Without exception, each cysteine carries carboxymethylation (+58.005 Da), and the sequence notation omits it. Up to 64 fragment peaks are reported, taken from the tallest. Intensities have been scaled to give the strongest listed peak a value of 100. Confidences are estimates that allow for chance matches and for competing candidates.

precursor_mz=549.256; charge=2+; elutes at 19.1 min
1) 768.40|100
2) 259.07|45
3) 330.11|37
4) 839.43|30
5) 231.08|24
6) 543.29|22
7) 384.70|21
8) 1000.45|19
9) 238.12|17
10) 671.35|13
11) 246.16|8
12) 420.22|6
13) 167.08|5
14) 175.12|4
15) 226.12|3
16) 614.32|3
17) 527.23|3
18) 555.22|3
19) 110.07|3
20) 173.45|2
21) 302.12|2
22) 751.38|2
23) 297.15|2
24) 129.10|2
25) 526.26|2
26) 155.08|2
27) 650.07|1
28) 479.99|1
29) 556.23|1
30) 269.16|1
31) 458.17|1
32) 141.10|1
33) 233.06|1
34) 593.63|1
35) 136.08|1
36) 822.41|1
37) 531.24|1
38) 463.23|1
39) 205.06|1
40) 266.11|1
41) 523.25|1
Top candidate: PCAPGAPAEAR
Assignment confidence: secure
Modified residues: only the fixed ones | Formula: C45H72N14O16S | Share of listed intensity explained: 89% | Backbone bonds with an ion: 8 of 10 | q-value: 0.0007 | Measured neutral mass: 1096.497 Da | Order not shown by the fragments: P7-E9
Annotated peaks: PG internal 155.08, y1 175.12, CA-CO internal 205.06, APG internal 226.12, a2 231.08, CA internal 233.06, y2 246.16, b2 259.07, APGA internal 297.15, a3 302.12, b3 330.11, y8++ 384.70, y9++ 420.22, y5-NH3 526.26, a6 527.23, y5 543.29, b6 555.22, y6 614.32, y7 671.35, y8-NH3 751.38, y8 768.40, y9-NH3 822.41, y9 839.43, y10 1000.45

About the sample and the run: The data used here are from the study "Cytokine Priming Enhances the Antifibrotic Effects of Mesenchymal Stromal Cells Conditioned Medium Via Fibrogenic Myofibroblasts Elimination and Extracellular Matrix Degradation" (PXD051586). Organism(s): Homo sapiens. Recorded for this sample: strain: adipose-derived mesenchymal stromal cells; material: conditioned medium; treatment: none (resting); extract: proteins retained on 3 kDa filter. Digestion of the proteins employed trypsin. The instrument used was Orbitrap Fusion.